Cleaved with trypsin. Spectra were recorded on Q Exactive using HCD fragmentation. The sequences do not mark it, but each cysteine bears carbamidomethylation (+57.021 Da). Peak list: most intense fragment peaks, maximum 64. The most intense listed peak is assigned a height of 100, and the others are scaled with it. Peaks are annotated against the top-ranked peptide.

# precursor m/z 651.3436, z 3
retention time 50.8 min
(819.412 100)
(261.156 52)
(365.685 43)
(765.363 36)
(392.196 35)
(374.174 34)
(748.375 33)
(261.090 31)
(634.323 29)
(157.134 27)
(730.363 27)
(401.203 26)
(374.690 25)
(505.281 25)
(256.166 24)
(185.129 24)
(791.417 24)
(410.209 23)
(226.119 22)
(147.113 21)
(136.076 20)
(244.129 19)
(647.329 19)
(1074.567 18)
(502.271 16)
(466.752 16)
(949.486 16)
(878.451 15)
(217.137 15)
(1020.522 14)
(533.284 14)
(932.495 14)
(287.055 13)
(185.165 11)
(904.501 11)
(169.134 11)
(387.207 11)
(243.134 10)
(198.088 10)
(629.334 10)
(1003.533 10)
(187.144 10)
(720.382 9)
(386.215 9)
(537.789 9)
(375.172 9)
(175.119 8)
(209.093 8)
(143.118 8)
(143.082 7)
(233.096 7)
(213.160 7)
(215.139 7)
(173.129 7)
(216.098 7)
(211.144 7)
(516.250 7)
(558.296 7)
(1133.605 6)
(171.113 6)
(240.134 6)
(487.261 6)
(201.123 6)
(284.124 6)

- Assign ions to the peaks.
  - 143.082: int AA
- 147.113: y(1)
- 157.134: int AI-CO
- 185.129: int AI
- 198.088: int NT-H2O
- 215.139: int EL-CO
- 216.098: int NT
- 233.096: int ME-CO
- 243.134: int EL
- 244.129: y(2)-NH3
- 256.166: int AIA
- 261.090: int ME
- 261.156: y(2)
- 365.685: b(6)-H2O^2
- 374.174: int IME
- 374.690: b(6)^2
- 375.172: y(3)-NH3
- 386.215: b(3)
- 387.207: int AAIM
- 392.196: y(3)
- 401.203: b(7)-H2O^2
- 410.209: b(7)^2
- 466.752: b(8)^2
- 487.261: int IMEL
- 502.271: b(9)^2
- 505.281: y(4)
- 533.284: b(4)
- 537.789: b(10)^2
- 558.296: y(10)-H2O^2
- 634.323: y(5)
- 647.329: b(5)
- 720.382: a(6)
- 730.363: b(6)-H2O
- 748.375: b(6)
- 765.363: y(6)
- 791.417: a(7)
- 819.412: b(7)
- 878.451: y(7)
- 904.501: a(8)
- 932.495: b(8)
- 949.486: y(8)
- 1003.533: b(9)
- 1020.522: y(9)
- 1074.567: b(10)
- 1133.605: y(10)

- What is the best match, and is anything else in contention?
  {"RQTFNTAIAAIMELMNK": 0.99}

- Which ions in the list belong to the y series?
  y1, y2, y3, y4, y5, y6, y7, y8, y9 and y10.

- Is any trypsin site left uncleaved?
  Missed sites: 1, after R1.

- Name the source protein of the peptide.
  Leucine--tRNA ligase (leuS, A0ABR9YZ81), residues 717 to 733.

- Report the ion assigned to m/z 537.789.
  The peak at m/z 537.789 comes from b(10)^2, that is, the first 10 residues (RQTFNTAIAA), charge 2+.